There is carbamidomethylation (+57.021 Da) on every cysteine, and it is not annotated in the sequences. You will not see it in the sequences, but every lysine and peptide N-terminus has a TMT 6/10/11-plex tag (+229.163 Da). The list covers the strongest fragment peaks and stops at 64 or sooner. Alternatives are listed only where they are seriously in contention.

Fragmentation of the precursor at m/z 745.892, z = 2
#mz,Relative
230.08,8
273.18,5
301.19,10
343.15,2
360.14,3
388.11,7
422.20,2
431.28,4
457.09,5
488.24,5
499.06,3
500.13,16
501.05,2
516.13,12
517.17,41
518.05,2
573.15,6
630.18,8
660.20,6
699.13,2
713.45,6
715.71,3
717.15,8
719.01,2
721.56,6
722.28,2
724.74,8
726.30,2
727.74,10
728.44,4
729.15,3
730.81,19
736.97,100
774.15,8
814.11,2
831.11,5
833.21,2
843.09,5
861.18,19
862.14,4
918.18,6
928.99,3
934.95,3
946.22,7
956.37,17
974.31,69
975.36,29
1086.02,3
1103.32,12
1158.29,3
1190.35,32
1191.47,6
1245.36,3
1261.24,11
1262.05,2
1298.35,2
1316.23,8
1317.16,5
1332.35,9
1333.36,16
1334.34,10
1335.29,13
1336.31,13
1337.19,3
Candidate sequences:
* ASQGSNSLPSSAR	very high
Modified residues: only the fixed ones; Source protein: Disks large homolog 5 (Dlg5, E9Q9R9); Position in protein: 1248-1260; Stretches of unproven order: P9-S10, A12-R13
Fragment ions:
ion	m/z
b1	301.19
a2	360.14
b2	388.11
y5-NH3	500.13
y5-NH3 13C	501.05
b3	516.13
y5	517.17
y5 13C	518.05
b4	573.15
y6	630.18
b5	660.20
y7-H2O	699.13
y7	717.15
precursor-H2O++	736.97
b6	774.15
y8-NH3	814.11
a7	833.21
b7	861.18
b7 13C	862.14
y9	918.18
b8-H2O	956.37
b8	974.31
y11	1103.32
b10	1158.29
y12	1190.35
y12 13C	1191.47
b11	1245.36
b12-H2O	1298.35

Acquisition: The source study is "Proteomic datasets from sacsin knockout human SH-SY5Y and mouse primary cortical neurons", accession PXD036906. Sample organism: Mus musculus. Protease used: trypsin. Dissociation method: CID. Fragment masses are of low resolution, good to about 0.5 m/z.